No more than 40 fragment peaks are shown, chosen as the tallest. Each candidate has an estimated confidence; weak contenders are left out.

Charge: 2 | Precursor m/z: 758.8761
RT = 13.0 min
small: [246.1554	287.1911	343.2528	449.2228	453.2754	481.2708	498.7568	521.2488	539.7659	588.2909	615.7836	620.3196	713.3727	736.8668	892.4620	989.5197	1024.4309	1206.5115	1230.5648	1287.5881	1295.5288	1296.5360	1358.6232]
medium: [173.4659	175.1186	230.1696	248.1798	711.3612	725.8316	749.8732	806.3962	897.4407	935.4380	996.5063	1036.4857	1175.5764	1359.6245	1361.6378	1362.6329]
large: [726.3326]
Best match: [+229.1629]-GH[+57.0215]TEWVSC[+57.0215]VR (90%)
Formula: C62[13C]4H102N19[15N]O19S | Explained intensity: 37% | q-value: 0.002 | From protein: Putative guanine nucleotide-binding protein (CTHT_0047160, G0S9U0) | Location: 146-155 | Species: Chaetomium thermophilum | Measured neutral mass: 1515.738 Da | Residues the ladder does not order: S7-V9
Ions assigned:
  175.12 y1
  230.17 cleaved tag
  287.19 b1
  449.22 b5(2+)
  453.28 a2
  481.27 b2
  498.76 b6(2+)
  521.25 y4
  615.78 y9(2+)
  620.32 y5
  711.36 b4
  749.87 p-H2O(2+)
  806.40 y6
  897.44 b5
  935.44 y7
  996.51 b6
  1036.49 y8
  1230.56 y9

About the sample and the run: Sampled organism(s): Thermochaetoides thermophila. The sample: strain: CGMCC 3.17990; material: mycelium; medium: CCM medium; time: 3 days growth; temperature: 30, 50 and 55 °C mixed in one TMT set; fraction: 4. The digest was prepared with trypsin. Run on Q Exactive Plus, fragmented with HCD.